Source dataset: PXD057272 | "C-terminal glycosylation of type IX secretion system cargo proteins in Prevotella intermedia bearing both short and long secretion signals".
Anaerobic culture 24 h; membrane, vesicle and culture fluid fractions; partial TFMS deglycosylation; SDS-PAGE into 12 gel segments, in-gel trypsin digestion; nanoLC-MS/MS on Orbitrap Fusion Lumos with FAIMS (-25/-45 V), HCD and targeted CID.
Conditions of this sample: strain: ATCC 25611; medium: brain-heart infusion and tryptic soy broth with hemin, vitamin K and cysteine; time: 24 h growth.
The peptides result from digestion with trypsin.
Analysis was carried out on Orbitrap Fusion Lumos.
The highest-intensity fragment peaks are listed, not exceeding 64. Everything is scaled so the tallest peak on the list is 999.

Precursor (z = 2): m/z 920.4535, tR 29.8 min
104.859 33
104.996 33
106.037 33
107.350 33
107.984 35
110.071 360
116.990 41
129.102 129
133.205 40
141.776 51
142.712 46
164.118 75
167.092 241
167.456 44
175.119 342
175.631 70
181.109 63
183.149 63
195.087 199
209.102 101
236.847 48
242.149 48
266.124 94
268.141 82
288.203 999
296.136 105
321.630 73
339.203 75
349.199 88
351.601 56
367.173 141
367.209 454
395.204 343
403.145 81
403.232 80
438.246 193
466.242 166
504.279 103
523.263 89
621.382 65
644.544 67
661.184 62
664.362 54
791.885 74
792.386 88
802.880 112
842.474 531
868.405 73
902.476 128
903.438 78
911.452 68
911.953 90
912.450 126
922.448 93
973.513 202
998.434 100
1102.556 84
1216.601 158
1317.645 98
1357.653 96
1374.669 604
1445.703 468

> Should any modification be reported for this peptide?
The answer is no.

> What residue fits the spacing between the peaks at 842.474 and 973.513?
A difference of 131.039 is observed; it matches methionine (M), residue mass 131.040.

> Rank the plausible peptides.
VTGHAGTNEMPLQTDLR
P(correct): 99%
Also possible: none close

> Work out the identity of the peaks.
{"imm(H)": 110.071, "int(GH-CO)": 167.092, "y1+": 175.119, "int(HA-CO)": 181.109, "int(GH)": 195.087, "int(HA)": 209.102, "int(LQ)": 242.149, "int(GHA)": 266.124, "y2+": 288.203, "int(TGH)": 296.136, "int(PLQ)": 339.203, "int(TGHA)": 367.173, "a4+": 367.209, "b4+": 395.204, "y3+": 403.232, "a5+": 438.246, "b5+": 466.242, "y4+": 504.279, "b6+": 523.263, "y14++": 791.885, "y14++ 13C": 792.386, "y7+": 842.474, "precursor-H2O++": 911.452, "precursor-H2O++ 13C": 911.953, "precursor-H2O++ 13C2": 912.450, "y8+": 973.513, "b10+": 998.434, "y9+": 1102.556, "y10+": 1216.601, "y11+": 1317.645, "y12-NH3+": 1357.653, "y12+": 1374.669, "y13+": 1445.703}